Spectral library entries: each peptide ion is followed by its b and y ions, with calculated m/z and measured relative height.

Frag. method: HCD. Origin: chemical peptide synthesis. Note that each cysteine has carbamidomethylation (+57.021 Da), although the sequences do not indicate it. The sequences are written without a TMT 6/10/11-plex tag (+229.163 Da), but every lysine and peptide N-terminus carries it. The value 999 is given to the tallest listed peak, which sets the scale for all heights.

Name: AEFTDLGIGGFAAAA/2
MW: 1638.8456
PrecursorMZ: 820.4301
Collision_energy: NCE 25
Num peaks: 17
161.092 118 y_2
232.129 88 y_3
303.166 118 y_4
450.235 59 y_5
564.278 88 y_7
577.318 59 b_3
678.366 59 b_4
734.383 29 y_9
793.393 294 b_5
906.477 500 b_6
962.494 29 y_11
963.498 911 b_7
1076.583 999 b_8
1133.604 294 b_9
1190.625 734 b_10
1337.694 176 b_11
1408.731 118 b_12

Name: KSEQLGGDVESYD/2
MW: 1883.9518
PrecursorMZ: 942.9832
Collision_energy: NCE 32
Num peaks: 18
297.108 70 y_2
384.140 20 y_3
551.337 60 b_6^2+
579.848 50 b_7^2+
587.428 50 b_1
637.361 999 b_8^2+
674.460 10 b_2
686.895 230 b_9^2+
751.417 400 b_10^2+
794.933 190 b_11^2+
803.503 40 b_3
876.464 30 b_12^2+
931.561 50 b_4
1044.645 30 b_5
1101.667 10 b_6
1273.715 50 b_8
1372.784 10 b_9
1501.826 10 b_10

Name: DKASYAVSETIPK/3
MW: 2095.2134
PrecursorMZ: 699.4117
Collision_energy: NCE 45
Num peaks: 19
237.168 50 y_2^2+
345.197 170 b_1
351.731 60 b_2^2+
376.276 330 y_1
387.250 90 b_3^2+
430.766 400 b_4^2+
473.328 999 y_2
512.297 350 b_5^2+
547.816 380 b_6^2+
586.413 30 y_3
597.350 100 b_7^2+
640.866 50 b_8^2+
702.455 30 b_2
705.387 30 b_9^2+
773.492 30 b_3
860.524 40 b_4
1023.588 40 b_5
1094.625 40 b_6
1193.693 10 b_7

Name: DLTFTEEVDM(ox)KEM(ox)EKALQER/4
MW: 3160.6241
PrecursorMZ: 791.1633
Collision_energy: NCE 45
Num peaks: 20
175.119 589 y_1
304.162 90 y_2
345.197 999 b_1
432.220 80 y_3
458.281 450 b_2
487.303 130 y_6^2+
545.304 90 y_4
551.825 70 y_7^2+
559.329 609 b_3
579.331 30 y_10^3+
616.341 90 y_5
706.397 250 b_4
807.445 150 b_5
892.463 30 b_11^2+
936.488 160 b_6
973.599 40 y_6
1065.530 120 b_7
1102.642 20 y_7
1164.599 40 b_8
1279.625 60 b_9

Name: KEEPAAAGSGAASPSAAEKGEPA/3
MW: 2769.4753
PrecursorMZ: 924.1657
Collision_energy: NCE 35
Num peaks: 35
187.108 380 y_2
358.739 70 b_2^2+
423.260 280 b_3^2+
471.787 70 b_4^2+
507.305 360 b_5^2+
542.824 519 b_6^2+
578.342 450 b_7^2+
587.428 90 b_1
593.319 260 y_10^2+
606.853 400 b_8^2+
650.369 430 b_9^2+
678.880 899 b_10^2+
714.398 999 b_11^2+
716.471 80 b_2
730.430 230 y_5
749.917 569 b_12^2+
793.433 320 b_13^2+
845.513 250 b_3
859.472 160 y_6
920.994 40 b_16^2+
930.509 200 y_7
1001.547 160 y_8
1013.603 130 b_5
1084.640 150 b_6
1088.578 100 y_9
1155.677 100 b_7
1185.631 569 y_10
1212.699 60 b_8
1272.663 170 y_11
1292.695 50 b_21^2+
1299.731 50 b_9
1343.700 80 y_12
1427.789 50 b_11
1471.759 40 y_14
1615.812 40 y_16